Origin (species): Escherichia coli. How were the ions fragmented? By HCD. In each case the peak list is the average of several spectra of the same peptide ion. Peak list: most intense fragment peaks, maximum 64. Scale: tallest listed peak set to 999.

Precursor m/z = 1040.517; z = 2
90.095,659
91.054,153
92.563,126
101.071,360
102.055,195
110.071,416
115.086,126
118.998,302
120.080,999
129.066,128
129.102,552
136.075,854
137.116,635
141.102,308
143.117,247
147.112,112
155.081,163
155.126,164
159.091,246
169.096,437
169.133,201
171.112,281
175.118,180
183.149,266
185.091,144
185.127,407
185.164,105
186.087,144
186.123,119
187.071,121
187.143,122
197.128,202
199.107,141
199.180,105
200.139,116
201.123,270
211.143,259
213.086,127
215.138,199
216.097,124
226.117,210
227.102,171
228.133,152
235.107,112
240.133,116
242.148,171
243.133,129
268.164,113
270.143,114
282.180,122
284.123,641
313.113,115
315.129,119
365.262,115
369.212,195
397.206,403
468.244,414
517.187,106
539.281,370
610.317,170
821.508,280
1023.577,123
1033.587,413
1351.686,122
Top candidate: N[Deamidated]SQGELVGFDIDLAKELCK
Confidence: toss-up
Fragment ions: 101.07: immonium Q, 102.06: immonium E, 120.08: immonium F, 129.10: y1-H2O, 147.11: y1, 313.11: b3-H2O, 517.19: b5, 1351.69: y12